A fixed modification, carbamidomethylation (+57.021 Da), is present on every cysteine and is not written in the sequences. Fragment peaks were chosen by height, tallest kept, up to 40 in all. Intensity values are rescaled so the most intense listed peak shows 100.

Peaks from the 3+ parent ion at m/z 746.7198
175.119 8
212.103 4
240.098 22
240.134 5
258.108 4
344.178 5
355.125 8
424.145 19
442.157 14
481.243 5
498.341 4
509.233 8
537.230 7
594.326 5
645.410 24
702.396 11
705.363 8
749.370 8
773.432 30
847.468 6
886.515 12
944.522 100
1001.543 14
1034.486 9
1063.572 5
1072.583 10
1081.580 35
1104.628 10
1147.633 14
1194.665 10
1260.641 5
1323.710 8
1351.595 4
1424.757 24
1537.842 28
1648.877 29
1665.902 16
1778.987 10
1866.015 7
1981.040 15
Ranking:
1. EQDSIQLTELHPSDFPLLR, 50%
2. EQDSLQLTELHPSDFPLLR, 50%
Measured neutral mass: 2237.138 Da
Fragment ions, taking the likeliest candidate: [(175.12, "y1+"), (498.34, "y4+"), (645.41, "y5+"), (847.47, "y7+"), (944.52, "y8+"), (1081.58, "y9+"), (1194.67, "y10+"), (1323.71, "y11+"), (1424.76, "y12+"), (1537.84, "y13+"), (1665.90, "y14+"), (1778.99, "y15+"), (1866.02, "y16+"), (1981.04, "y17+"), (258.11, "b2+"), (1063.57, "y9-H2O+"), (1648.88, "y14-NH3+"), (240.10, "b2-H2O+"), (355.13, "b3-H2O+"), (442.16, "b4-H2O+"), (481.24, "TELH internal")]

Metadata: Organism(s): Enterobacter cloacae. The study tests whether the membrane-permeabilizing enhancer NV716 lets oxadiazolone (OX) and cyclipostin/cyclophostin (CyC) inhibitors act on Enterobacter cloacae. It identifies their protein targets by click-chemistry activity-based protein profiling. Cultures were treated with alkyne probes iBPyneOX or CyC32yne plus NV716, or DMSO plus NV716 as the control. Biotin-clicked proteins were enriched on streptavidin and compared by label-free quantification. The sample: strain: ATCC 23355; material: cell lysate; extract: streptavidin enrichment of click-labelled proteins. The peptides result from digestion with trypsin. Data were collected on Q Exactive Plus. These are deconvoluted peaks, so an ion of higher charge, the precursor included, can appear at its 1+ m/z.